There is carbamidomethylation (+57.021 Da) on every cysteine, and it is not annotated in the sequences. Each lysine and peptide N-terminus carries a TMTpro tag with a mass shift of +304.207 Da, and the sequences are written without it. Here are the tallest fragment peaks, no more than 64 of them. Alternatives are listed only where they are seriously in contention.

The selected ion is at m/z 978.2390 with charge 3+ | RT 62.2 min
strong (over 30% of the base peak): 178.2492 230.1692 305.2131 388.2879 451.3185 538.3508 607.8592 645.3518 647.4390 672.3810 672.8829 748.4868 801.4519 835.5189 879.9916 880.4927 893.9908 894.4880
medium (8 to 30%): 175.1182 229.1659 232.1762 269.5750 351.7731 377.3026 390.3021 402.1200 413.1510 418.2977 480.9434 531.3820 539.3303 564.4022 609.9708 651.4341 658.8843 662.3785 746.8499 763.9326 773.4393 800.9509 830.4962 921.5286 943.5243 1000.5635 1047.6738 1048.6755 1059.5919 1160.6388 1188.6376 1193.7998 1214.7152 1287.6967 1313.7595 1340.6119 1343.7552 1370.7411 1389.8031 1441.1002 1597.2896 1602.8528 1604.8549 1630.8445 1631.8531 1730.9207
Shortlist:
1. GGPEKHEVTGWVLVSPLSK (99%)
Calculated mass: 2931.7004 Da
Intensity explained: 41%
Backbone bonds with an ion: 12 of 18
Species: Homo sapiens
Measured neutral mass: 2931.695 Da
Stretches of unproven order: G1-E4, V8-G10, L13-V14
Peak identities: 305.2131 is cleaved tag, 451.3185 is y1, 538.3508 is y2, 539.3303 is b5++, 607.8592 is b6++, 645.3518 is b4, 651.4341 is y3, 672.3810 is b7++, 748.4868 is y4, 763.9326 is b9-NH3++, 800.9509 is b10++, 835.5189 is y5, 893.9908 is b11++, 894.4880 is b11++ isotope, 943.5243 is b12++, 1047.6738 is y7, 1048.6755 is y7 isotope, 1214.7152 is b6, 1343.7552 is b7

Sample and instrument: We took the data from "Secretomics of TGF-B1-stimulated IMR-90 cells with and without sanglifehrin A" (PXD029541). This one is from Homo sapiens. The sample: strain: IMR-90; material: lung fibroblast culture supernatant (secretome); method: TMT multiplexed, Orbitrap Fusion Lumos; extract: tryptic peptides. Protease: trypsin.